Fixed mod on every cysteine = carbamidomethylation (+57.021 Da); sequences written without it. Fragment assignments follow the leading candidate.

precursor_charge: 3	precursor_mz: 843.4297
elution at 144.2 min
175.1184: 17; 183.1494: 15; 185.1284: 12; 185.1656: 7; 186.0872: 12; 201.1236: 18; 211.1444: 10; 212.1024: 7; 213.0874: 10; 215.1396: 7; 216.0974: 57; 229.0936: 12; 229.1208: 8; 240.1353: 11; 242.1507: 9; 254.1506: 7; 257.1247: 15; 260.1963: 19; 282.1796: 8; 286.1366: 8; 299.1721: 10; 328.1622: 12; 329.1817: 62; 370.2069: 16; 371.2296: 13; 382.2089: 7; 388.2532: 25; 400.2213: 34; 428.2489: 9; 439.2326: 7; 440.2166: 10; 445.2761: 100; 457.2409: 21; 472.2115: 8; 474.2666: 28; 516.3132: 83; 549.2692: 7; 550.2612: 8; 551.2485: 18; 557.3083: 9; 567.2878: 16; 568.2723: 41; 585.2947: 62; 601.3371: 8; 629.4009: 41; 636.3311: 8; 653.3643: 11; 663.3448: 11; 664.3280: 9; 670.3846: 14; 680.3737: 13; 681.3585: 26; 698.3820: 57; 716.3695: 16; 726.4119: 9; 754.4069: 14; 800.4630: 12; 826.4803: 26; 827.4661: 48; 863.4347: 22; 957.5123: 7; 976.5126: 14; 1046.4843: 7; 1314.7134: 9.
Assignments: y1+ at 175.1184 | y6+ at 601.3371 | y7+ at 716.3695 | y8+ at 863.4347 | y9+ at 976.5126 | y13+ at 1314.7134 | b2+ at 229.0936 | b3+ at 328.1622 | b7+ at 698.3820 | b7-H2O+ at 680.3737 | b7-NH3+ at 681.3585 | a7+ at 670.3846
Proposed peptide: NNVTVVAQESGDPAAVIFDAVNAAR - fairly high, 90%
Explained intensity: 18%
Bonds covered: 9 of 24
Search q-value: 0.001
Protein: Signal recognition particle receptor FtsY (ftsY, Q1LRQ9)
Location: 194-218
Organism: Cupriavidus metallidurans
Neutral mass: 2527.267 Da
Order not shown by the fragments: T4-A7, Q8-D12, P13-V16, A20-A24

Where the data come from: organism=Cupriavidus metallidurans CH34. The peptides result from digestion with trypsin. The spectra come from Orbitrap Exploris 480, and fragmentation was by HCD.